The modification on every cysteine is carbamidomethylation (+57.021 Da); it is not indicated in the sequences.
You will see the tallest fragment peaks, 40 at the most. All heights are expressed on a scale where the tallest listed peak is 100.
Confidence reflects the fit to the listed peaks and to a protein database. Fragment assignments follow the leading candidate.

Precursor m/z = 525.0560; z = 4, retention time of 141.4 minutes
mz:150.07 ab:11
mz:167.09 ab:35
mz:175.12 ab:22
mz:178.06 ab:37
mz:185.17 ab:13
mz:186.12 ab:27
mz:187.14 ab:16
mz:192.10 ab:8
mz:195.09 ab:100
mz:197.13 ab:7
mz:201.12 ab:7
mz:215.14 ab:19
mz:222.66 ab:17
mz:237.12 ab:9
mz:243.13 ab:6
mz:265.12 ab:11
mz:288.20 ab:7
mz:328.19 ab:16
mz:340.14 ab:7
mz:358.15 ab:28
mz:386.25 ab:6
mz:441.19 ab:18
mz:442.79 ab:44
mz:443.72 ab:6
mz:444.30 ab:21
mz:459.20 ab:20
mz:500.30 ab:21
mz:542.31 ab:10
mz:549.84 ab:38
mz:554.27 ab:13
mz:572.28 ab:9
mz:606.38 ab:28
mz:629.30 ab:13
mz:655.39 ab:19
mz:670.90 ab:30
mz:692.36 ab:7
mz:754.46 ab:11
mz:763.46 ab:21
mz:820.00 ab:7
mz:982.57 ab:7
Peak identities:
167.09: a2
175.12: y1
186.12: int. GK
187.14: int. TI-CO
195.09: b2
197.13: int. TI-H2O
215.14: int. TI
222.66: y3^2
237.12: int. YT-CO
243.13: int. EI
265.12: int. YT
288.20: y2
328.19: int. IVD
340.14: b3-H2O
358.15: b3
386.25: y6^2
441.19: b4-H2O
442.79: y7^2
443.72: b8^2
444.30: y3
459.20: b4
500.30: y8^2
542.31: y4-NH3
549.84: y9^2
554.27: b5-H2O
572.28: b5
606.38: y10^2
629.30: b6
655.39: y5-NH3
670.90: y11^2
754.46: y6-NH3
763.46: y13^2
820.00: y14^2
982.57: y8-NH3
Candidates:
1) GHYTIGKEIVDLVLDRIR - 99%
Modified residues: none | Molecular formula: C94H157N27O27 | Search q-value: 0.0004 | Measured neutral mass: 2096.195 Da

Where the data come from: Enzymatic digestion was performed using trypsin. These spectra were measured on Q Exactive.